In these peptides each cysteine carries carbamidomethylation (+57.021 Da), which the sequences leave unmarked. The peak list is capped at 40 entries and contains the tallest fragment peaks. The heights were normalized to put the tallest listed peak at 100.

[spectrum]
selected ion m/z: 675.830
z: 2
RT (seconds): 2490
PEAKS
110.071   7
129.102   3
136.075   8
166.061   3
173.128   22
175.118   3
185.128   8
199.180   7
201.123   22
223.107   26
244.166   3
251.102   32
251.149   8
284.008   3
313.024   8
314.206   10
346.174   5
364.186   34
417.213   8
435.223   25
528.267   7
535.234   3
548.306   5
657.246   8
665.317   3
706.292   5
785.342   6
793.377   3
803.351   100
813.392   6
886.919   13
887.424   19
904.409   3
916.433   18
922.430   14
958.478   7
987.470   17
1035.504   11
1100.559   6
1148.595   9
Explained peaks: 803.351 y8, 364.186 b3, 251.102 b2, 223.107 a2, 435.223 b4, 916.433 y9, 987.470 y10, 417.213 b4-18, 185.128 int. LA, 136.075 immonium Y, 785.342 y8-18, 1100.559 y11, 346.174 b3-18, 548.306 b5, 706.292 y7, 535.234 y5, 129.102 y1-18
Match: SYLALPGNSGEDK [0.99]
Share of listed intensity explained: 61%
Cleavages seen: 6 of 12
Measured neutral mass: 1349.645 Da

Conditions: Biological source: Homo sapiens. Digestion protease: trypsin. Fragmentation | HCD.